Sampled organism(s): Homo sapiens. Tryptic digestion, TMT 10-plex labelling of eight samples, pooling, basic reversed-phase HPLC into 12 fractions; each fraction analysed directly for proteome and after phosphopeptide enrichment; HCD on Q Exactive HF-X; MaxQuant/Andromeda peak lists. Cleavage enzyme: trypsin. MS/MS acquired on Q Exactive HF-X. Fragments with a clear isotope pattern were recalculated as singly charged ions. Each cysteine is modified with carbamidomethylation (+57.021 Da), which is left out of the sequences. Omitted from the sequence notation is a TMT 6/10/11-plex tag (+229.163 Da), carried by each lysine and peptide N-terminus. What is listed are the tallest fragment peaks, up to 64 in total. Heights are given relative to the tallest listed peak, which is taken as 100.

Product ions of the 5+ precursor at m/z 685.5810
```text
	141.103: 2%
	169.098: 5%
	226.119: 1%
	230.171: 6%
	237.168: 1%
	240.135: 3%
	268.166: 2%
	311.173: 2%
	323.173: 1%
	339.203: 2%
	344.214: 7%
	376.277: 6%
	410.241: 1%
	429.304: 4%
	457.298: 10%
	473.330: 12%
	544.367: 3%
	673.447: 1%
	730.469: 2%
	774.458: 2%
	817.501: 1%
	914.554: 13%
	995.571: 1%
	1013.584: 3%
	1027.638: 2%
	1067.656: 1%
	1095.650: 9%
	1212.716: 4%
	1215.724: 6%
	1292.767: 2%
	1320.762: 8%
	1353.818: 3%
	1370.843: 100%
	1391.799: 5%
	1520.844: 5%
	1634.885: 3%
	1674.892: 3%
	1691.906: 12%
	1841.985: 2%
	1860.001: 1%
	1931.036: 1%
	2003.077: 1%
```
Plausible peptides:
#1 ALQRPSAAAPQAENGPAAAPAVAAPAATEAPK [90%]
Modified residues: only the fixed ones
Elemental formula: C144[13C]8H249N41[15N]2O46
Calculated monoisotopic mass: 3422.8676 Da
Precursor mass error: +0.3 ppm
Explained intensity: 37%
Protein match: Spliceosome associated factor 3, U4/U6 recycling protein (SART3, Q15020)
Residues: 919-950
Order taken from the database: A1-A9, P10-Q11, P16-A17, A19-A24, P25-A27, T28-E29
Marked peaks:
ion	m/z
b15	1691.906
y2	473.330
b9	1095.650
b11	1320.762
tag ion	230.171
y1	376.277
b13	1520.844
b12	1391.799
b15-NH3	1674.892
y3	544.367
b14	1634.885
internal AAP	240.135
y8	1013.584
internal AAAP	311.173
internal PAV	268.166
b17-H2O	1841.985
internal APAV	339.203
y5	774.458
a11	1292.767
y2²⁺	237.168
internal PAVAA	410.241
b18	1931.036
a9	1067.656
y8-H2O	995.571
b17	1860.001
internal GPA	226.119